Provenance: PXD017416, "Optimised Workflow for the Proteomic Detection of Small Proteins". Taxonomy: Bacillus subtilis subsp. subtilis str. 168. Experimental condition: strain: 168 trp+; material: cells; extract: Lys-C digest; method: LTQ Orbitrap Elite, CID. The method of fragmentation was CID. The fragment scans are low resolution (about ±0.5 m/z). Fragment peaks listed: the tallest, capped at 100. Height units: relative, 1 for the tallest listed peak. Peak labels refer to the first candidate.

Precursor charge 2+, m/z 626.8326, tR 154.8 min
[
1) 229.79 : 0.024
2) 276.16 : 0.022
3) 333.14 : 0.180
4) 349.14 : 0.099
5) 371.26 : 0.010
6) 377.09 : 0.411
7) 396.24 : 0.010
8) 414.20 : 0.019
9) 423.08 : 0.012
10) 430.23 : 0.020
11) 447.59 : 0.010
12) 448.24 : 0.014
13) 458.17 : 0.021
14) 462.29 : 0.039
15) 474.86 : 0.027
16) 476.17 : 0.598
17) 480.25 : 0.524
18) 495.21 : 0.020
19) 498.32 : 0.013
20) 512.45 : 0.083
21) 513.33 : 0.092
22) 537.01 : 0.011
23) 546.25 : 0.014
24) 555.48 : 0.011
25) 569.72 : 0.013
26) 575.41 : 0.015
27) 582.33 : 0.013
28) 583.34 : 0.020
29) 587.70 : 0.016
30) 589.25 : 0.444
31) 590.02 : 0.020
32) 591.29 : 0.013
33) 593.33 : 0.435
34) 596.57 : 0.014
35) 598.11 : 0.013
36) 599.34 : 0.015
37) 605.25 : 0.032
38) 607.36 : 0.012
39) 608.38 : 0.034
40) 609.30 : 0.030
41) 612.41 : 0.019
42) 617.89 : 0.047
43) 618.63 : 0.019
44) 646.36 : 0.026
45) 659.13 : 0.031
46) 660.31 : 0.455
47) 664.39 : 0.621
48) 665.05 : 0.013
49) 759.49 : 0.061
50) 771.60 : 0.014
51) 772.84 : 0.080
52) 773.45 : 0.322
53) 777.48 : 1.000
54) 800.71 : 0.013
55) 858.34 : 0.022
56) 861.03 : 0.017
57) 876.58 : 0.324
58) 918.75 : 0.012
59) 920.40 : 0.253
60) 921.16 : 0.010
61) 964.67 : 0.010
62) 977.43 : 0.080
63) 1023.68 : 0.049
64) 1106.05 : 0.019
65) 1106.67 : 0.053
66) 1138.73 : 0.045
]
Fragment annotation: 276.16 (y2 +EK); 333.14 (y3 +G); 480.25 (y4 +F); 593.33 (y5 +L); 664.39 (y6 +A); 777.48 (y7 +I); 876.58 (y8 +V); 1023.68 (y9 +F); 512.45 (y9(2+)); 1138.73 (y10 +D); 377.09 (b3 +[Carbamyl]-ADF); 476.17 (b4 +V); 589.25 (b5 +I); 660.31 (b6 +A); 773.45 (b7 +L); 920.40 (b8 +F); 977.43 (b9 +G); 1106.67 (b10 +E); 462.29 (y4-H2O); 646.36 (y6-H2O); 759.49 (y7-H2O); 458.17 (b4-H2O); 349.14 (a3); 617.89 (parent-H2O(2+))
Peptide call: [Carbamyl]-ADFVIALFGEK (90%)
Modified residues: carbamylation on the N-terminus | Chemical formula: C59H89N13O17 | Precursor mass error: +0.6 ppm | Backbone bonds with an ion: 10 of 10 | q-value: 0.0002 | Protein match: Uncharacterized protein YtoQ (ytoQ, O34305) | Residues: 78-88 | Measured neutral mass: 1251.651 Da | Residues the ladder does not order: none